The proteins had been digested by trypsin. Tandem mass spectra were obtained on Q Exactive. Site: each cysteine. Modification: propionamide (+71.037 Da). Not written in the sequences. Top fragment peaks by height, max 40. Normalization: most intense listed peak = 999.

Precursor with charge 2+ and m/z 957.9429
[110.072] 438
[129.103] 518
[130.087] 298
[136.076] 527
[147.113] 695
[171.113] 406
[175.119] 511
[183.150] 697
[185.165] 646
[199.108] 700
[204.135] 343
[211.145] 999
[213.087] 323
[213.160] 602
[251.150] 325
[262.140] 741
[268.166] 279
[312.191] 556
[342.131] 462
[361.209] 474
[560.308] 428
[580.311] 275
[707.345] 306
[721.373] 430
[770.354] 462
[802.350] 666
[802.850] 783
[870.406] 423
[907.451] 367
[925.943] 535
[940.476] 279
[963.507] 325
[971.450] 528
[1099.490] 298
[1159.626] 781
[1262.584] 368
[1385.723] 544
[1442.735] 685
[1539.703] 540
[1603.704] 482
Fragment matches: 147.113 = y1+ | 262.140 = y2+ | 361.209 = y3+ | 560.308 = y5+ | 707.345 = y6+ | 870.406 = y7+ | 971.450 = y8+ | 1262.584 = y10+ | 1603.704 = y13+ | 802.350 = y13++ | 211.145 = b2+ | 312.191 = b3+ | 129.103 = y1-H2O+ | 130.087 = y1-NH3+ | 907.451 = y8-CH4SO+ | 1539.703 = y13-CH4SO+ | 770.354 = y13-CH4SO++ | 183.150 = a2+ | 925.943 = precursor-CH4SO++ | 171.113 = PT-CO internal | 199.108 = PT internal | 213.087 = PD internal | 342.131 = PDE internal | 136.076 = imm(Y) | 802.850 = y13++ isotope
Proposed sequence: LPTPDEYQTYM(ox)AQVDK (near certain)
Chemical formula: C84H127N19O30S; Monoisotopic mass: 1913.8717 Da; Error: -0.2 ppm; Matched intensity: 66%; Bond coverage: 10 of 15; Precursor neutral mass: 1913.871 Da; Residues the ladder does not order: L1-P2, P4-E6, Y7-Q8, A12-Q13